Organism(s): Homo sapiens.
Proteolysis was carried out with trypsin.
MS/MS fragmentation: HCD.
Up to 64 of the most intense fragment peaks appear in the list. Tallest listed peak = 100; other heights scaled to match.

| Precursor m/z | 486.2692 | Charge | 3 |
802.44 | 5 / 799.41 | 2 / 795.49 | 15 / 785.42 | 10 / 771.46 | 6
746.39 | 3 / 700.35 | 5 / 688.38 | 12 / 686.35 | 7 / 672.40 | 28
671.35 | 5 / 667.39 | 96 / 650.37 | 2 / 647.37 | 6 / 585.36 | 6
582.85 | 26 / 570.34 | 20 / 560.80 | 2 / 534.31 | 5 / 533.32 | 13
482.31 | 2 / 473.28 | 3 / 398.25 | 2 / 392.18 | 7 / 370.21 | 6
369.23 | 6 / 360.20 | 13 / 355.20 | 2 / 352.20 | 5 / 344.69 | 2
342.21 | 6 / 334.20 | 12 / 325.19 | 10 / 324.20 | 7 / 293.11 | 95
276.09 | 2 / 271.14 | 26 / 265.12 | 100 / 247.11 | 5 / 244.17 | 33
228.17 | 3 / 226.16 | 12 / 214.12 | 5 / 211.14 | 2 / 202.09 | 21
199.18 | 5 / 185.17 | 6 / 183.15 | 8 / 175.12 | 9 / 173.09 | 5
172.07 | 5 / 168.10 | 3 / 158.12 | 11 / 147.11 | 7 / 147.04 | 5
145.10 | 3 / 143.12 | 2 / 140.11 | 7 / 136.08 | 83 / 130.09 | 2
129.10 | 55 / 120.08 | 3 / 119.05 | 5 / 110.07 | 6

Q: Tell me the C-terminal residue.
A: R = arginine.

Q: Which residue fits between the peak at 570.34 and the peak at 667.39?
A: The gap amounts to 97.05; the matching residue is proline (P) at residue mass 97.05.

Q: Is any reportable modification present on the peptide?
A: None to report.

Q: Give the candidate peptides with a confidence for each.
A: YEVNGVKPPIGQR, almost certain

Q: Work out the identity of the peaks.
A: 265.12 a2, 667.39 y6, 293.11 b2, 136.08 imm Y, 271.14 internal-VNG, 582.85 y11²⁺, 570.34 y5, 795.49 y7, 533.32 y10²⁺, 360.20 y3, 226.16 internal-KP, 334.20 y6²⁺, 175.12 y1, 183.15 internal-PI-CO, 392.18 b3, 370.21 internal-VNGV, 647.37 y12²⁺, 172.07 internal-NG, 214.12 internal-VN, 228.17 internal-VK, 473.28 y4, 211.14 internal-PI, 398.25 y7²⁺